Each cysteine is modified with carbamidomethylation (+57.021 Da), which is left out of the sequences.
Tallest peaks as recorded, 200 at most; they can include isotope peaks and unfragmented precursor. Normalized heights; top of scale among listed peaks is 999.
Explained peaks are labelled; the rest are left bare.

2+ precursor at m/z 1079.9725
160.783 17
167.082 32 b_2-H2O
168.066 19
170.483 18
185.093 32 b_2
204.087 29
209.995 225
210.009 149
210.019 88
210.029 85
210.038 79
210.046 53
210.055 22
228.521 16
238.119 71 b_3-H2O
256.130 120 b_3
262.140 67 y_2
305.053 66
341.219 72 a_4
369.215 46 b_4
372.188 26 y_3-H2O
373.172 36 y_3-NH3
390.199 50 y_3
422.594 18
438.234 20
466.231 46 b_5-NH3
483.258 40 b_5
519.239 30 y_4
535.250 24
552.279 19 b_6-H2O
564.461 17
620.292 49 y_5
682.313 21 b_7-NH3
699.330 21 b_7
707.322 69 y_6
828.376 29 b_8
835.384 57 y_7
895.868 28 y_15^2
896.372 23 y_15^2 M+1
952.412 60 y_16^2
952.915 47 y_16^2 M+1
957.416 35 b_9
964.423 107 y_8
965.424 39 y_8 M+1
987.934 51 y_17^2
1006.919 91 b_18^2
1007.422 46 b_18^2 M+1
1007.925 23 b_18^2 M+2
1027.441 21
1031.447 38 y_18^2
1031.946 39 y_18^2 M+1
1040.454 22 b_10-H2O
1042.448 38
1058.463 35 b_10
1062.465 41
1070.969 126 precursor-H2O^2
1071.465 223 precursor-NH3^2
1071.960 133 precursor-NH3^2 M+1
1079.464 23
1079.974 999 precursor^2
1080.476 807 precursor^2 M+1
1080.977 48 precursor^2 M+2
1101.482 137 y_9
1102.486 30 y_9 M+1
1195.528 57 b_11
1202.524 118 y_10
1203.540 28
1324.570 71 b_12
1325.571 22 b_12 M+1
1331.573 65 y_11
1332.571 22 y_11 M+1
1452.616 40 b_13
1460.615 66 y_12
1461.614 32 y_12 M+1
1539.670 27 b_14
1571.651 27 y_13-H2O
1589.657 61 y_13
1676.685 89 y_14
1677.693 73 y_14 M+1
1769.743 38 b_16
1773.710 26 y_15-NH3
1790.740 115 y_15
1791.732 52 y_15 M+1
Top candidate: PSALNSEEETHEQSTEQDK (confidence 99%)
Molecular formula: C86H135N25O40; Monoisotopic mass: 2157.9298 Da; Error: +0.3 ppm; Share of listed intensity explained: 82%; From protein: SPARC-like protein 1 (Sparcl1, P70663); Protein's organism: Mus musculus

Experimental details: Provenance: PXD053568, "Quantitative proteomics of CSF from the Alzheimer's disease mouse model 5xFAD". The analysed material came from Mus musculus. The sample: material: cerebrospinal fluid. enzyme=trypsin. Peptides were fragmented with HCD and the spectra were recorded on Q Exactive HF.